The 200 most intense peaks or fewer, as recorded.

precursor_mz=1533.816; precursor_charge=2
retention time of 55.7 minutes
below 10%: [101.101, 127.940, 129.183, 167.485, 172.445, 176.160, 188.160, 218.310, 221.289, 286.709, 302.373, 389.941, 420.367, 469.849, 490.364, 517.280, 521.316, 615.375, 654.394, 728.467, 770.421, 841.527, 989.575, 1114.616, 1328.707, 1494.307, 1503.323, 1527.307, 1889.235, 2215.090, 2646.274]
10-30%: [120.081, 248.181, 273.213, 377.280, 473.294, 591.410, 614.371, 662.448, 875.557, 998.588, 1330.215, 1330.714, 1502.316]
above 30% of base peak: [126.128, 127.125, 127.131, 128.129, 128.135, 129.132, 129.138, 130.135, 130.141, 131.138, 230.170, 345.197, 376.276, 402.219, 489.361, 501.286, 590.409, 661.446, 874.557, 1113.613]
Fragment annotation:
m/z 120.081: F immonium
m/z 126.128: reporter ion
m/z 127.125: reporter ion
m/z 127.131: reporter ion
m/z 128.129: reporter ion
m/z 128.135: reporter ion
m/z 129.132: reporter ion
m/z 129.138: reporter ion
m/z 130.135: reporter ion
m/z 130.141: reporter ion
m/z 131.138: reporter ion
m/z 230.170: cleaved tag
m/z 345.197: b1
m/z 376.276: y1
m/z 377.280: y1 isotope
m/z 402.219: b2
m/z 473.294: a3
m/z 489.361: y2
m/z 490.364: y2 isotope
m/z 501.286: b3
m/z 590.409: y3
m/z 591.410: y3 isotope
m/z 614.371: b4
m/z 615.375: b4 isotope
m/z 661.446: y4
m/z 662.448: y4 isotope
m/z 874.557: y6
m/z 875.557: y6 isotope
m/z 989.575: y7
m/z 998.588: b7
m/z 1113.613: b8
m/z 1114.616: b8 isotope
Ranking: {"[TMT6plex]-DGVLLRDDENLQM[Oxidation]SFVDNVATLK[TMT6plex]": 0.99}
Modifications: a TMT 6/10/11-plex tag on the N-terminus, oxidation on M13 and a TMT 6/10/11-plex tag on K23
Formula: C127[13C]8H222N32[15N]2O44S
Share of listed intensity explained: 82%
Source protein: Titin (Ttn, A2ASS6)
Species: Mus musculus
Measured neutral mass: 3065.617 Da

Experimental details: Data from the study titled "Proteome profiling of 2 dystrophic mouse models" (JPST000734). The material is from Mus musculus. Experimental condition: strain: C57BL/6 background; material: tibialis anterior muscle; health: mixed: healthy and Duchenne muscular dystrophy models; multiplexed genotypes: wild type, mdx, mdx52 (3 mice each); fraction: IEF fraction 14. enzyme=trypsin. Acquisition: HCD on Q Exactive.